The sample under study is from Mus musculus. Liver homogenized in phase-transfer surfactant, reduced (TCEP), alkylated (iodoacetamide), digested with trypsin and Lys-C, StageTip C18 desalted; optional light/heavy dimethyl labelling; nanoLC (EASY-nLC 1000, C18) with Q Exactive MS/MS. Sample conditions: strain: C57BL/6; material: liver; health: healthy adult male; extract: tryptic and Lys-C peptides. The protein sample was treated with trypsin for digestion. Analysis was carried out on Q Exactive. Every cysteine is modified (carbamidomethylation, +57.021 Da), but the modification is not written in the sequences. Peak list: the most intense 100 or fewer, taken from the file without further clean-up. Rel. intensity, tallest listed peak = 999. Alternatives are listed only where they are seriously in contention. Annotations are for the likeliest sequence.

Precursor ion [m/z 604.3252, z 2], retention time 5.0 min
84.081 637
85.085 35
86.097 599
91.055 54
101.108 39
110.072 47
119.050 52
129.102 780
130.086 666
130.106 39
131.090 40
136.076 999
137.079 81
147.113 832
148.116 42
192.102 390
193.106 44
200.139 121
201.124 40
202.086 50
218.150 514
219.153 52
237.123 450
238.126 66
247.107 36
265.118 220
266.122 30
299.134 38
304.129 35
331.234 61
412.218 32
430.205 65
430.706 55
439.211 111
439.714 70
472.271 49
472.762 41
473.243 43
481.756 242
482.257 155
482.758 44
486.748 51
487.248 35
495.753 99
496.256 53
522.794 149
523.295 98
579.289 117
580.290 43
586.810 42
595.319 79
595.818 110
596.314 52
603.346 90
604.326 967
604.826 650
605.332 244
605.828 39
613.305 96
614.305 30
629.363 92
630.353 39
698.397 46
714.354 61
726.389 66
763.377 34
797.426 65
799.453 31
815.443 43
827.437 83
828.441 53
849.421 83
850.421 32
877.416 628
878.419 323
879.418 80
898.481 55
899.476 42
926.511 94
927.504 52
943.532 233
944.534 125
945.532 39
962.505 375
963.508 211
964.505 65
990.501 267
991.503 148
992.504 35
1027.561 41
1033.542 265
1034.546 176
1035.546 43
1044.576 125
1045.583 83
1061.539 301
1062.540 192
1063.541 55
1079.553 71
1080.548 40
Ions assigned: 147.113 -> y1 | 218.150 -> y2 | 331.234 -> y3 | 629.363 -> y6 | 943.532 -> y9 | 472.271 -> y9^2 | 1044.576 -> y10 | 522.794 -> y10^2 | 265.118 -> b2 | 579.289 -> b5 | 763.377 -> b7 | 877.416 -> b8 | 439.211 -> b8^2 | 990.501 -> b9 | 495.753 -> b9^2 | 1061.539 -> b10 | 129.102 -> y1-H2O | 130.086 -> y1-NH3 | 200.139 -> y2-H2O | 201.124 -> y2-NH3 | 926.511 -> y9-NH3 | 1027.561 -> y10-NH3 | 247.107 -> b2-H2O | 304.129 -> b3-H2O | 430.205 -> b8-H2O^2 | 486.748 -> b9-H2O^2 | 237.123 -> a2 | 849.421 -> a8 | 962.505 -> a9 | 1033.542 -> a10 | 595.319 -> parent-H2O^2 | 595.818 -> parent-NH3^2 | 604.326 -> parent^2 | 299.134 -> int PSN | 412.218 -> int PSNL | 84.081 -> imm(K-NH3) | 86.097 -> imm(L/I) | 101.108 -> imm(K) | 136.076 -> imm(Y) | 85.085 -> imm(K-NH3) isotope | 130.106 -> y1-H2O isotope | 131.090 -> y1-NH3 isotope | 137.079 -> imm(Y) isotope | 148.116 -> y1 isotope | 219.153 -> y2 isotope | 238.126 -> a2 isotope | 266.122 -> b2 isotope | 430.706 -> b8-H2O^2 isotope | 439.714 -> b8^2 isotope | 487.248 -> b9-H2O^2 isotope | 496.256 -> b9^2 isotope | 523.295 -> y10^2 isotope | 580.290 -> b5 isotope | 596.314 -> parent-NH3^2 isotope | 604.826 -> parent^2 isotope | 605.332 -> parent^2 2nd isotope | 850.421 -> a8 isotope | 878.419 -> b8 isotope | 879.418 -> b8 2nd isotope | 944.534 -> y9 isotope | 945.532 -> y9 2nd isotope | 963.508 -> a9 isotope | 964.505 -> a9 2nd isotope | 991.503 -> b9 isotope | 992.504 -> b9 2nd isotope | 1034.546 -> a10 isotope | 1035.546 -> a10 2nd isotope | 1045.583 -> y10 isotope | 1062.540 -> b10 isotope | 1063.541 -> b10 2nd isotope
Candidate: YTGTRPSNLAK
Probability correct: 99%
Elemental formula: C52H86N16O17
Precursor error: +0.1 ppm
Intensity explained: 86%
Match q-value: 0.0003
Measured neutral mass: 1206.636 Da
Stretches of unproven order: G3-R5, P6-S7